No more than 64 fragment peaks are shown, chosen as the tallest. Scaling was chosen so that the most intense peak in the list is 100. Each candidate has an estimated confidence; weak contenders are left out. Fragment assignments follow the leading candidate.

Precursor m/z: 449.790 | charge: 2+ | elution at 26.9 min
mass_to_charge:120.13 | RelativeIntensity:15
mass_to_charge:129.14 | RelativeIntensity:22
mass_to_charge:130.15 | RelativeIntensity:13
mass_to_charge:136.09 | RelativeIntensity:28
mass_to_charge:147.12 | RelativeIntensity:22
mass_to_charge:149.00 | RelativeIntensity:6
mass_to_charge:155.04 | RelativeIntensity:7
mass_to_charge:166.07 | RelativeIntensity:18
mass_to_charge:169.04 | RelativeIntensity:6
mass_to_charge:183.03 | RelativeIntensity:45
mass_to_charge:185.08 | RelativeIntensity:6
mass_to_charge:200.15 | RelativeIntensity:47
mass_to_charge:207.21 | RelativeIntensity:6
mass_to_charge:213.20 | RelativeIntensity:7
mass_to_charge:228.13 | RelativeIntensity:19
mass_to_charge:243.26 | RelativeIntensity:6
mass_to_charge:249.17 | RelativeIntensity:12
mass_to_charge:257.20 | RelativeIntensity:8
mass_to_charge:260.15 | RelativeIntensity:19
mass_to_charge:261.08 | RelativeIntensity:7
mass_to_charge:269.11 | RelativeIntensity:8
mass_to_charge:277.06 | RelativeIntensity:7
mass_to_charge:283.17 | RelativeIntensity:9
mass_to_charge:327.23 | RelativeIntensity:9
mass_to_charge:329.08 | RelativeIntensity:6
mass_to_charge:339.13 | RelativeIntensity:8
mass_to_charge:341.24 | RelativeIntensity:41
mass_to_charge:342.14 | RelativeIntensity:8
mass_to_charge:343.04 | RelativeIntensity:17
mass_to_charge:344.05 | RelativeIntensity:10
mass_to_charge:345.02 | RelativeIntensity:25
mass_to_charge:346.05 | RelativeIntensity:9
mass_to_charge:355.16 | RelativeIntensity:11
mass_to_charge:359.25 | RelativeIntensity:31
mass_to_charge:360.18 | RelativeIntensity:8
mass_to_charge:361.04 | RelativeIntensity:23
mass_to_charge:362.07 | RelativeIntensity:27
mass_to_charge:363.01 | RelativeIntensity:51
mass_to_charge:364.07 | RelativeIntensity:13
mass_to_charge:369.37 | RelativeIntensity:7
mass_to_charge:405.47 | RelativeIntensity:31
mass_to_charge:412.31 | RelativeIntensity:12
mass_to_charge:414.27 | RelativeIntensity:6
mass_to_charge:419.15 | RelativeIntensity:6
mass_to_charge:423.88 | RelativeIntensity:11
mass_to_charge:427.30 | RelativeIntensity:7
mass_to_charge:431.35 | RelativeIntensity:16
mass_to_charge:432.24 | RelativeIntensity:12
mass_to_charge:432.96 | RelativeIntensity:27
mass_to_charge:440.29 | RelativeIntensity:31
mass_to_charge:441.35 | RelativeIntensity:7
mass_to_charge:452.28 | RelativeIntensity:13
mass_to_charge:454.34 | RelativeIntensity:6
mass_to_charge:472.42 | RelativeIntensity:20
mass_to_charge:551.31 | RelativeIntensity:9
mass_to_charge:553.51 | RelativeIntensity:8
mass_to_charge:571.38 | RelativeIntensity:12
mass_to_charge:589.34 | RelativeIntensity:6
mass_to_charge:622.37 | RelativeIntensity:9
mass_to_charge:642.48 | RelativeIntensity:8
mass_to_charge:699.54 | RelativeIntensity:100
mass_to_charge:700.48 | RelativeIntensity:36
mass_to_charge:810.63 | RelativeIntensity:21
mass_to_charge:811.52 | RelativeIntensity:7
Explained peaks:
m/z 147.12: y1
m/z 260.15: y2
m/z 359.25: y3
m/z 472.42: y4
m/z 571.38: y5
m/z 642.48: y6
m/z 699.54: y7
m/z 414.27: y8 2+
m/z 200.15: b2
m/z 257.20: b3
m/z 427.30: b5
m/z 129.14: y1-H2O
m/z 243.26: y2-NH3
m/z 341.24: y3-H2O
m/z 454.34: y4-H2O
m/z 553.51: y5-H2O
m/z 183.03: b2-NH3
m/z 622.37: b7-NH3
m/z 440.29: precursor-H2O 2+
m/z 360.18: y3 M+1
m/z 700.48: y7 M+1
Interpretation: AQGAVLVLK (high, 99%)
PTMs: none
Molecular formula: C41H75N11O11
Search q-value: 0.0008
Measured neutral mass: 897.565 Da

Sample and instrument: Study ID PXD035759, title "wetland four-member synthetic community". Recorded for this sample: organism: Ruminiclostridium cellulolyticum + Desulfovibrio vulgaris + Methanospirillum hungatei + Methanosaeta concilii; strain: H10 + Hildenborough + JF-1 + GP6; material: cells (quad-culture cell pellet); medium: modified VM medium with 10 g/L cellulose. Digestion of the proteins employed trypsin. Fragmentation: HCD; instrument: LTQ Orbitrap Elite. Fragment tolerance: 0.5 m/z.